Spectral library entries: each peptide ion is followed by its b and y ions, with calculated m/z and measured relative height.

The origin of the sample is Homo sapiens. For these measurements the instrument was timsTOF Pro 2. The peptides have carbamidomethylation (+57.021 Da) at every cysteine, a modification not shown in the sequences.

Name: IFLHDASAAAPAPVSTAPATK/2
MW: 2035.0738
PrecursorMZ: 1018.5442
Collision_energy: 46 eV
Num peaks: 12
248.160 45 y2
416.250 100 y4
487.287 28 y5
511.303 15 b4
697.367 59 b6
855.436 14 b8
871.488 15 y9
926.473 58 b9
942.525 34 y10
997.510 14 b10
1039.578 66 y11
1525.786 62 y17

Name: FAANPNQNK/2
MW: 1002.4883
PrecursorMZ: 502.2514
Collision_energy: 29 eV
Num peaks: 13
219.113 23 b2
261.156 19 y2
290.150 16 b3
389.214 11 y3
404.193 11 b4
501.246 3 b5
503.257 12 y4
600.310 100 y5
615.289 1 b6
714.353 36 y6
743.347 7 b7
785.390 41 y7
856.427 21 y8

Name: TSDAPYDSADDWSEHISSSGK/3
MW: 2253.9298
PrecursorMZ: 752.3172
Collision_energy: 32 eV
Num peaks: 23
304.114 41 b3
375.151 65 b4
378.198 36 y4
422.712 21 y8²⁺
465.230 36 y5
472.204 7 b5
559.267 27 y10²⁺
578.314 16 y6
616.781 24 y11²⁺
674.294 30 y12²⁺
709.813 36 y13²⁺
715.373 23 y7
753.329 100 y14²⁺
810.842 9 y15²⁺
844.416 28 y8
892.374 39 y16²⁺
931.448 40 y9
940.900 92 y17²⁺
976.419 10 y18²⁺
1026.409 16 b19²⁺
1033.932 42 y19²⁺
1077.448 17 y20²⁺
1117.527 17 y10

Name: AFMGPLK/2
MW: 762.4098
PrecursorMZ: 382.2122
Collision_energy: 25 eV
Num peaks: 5
357.250 63 y3
407.175 26 b4
414.271 81 y4
545.312 100 y5
692.380 66 y6

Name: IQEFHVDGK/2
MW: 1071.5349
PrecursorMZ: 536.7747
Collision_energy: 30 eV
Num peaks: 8
242.150 73 b2
371.193 85 b3
418.230 76 y4
555.289 100 y5
655.320 45 b5
831.400 81 y7
869.415 40 b7
959.458 39 y8

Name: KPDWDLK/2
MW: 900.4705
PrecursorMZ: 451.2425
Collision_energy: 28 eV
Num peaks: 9
260.197 62 y2
341.182 32 b3
375.224 11 y3
527.261 10 b4
561.303 44 y4
642.288 30 b5
676.330 44 y5
755.372 26 b6
773.383 100 y6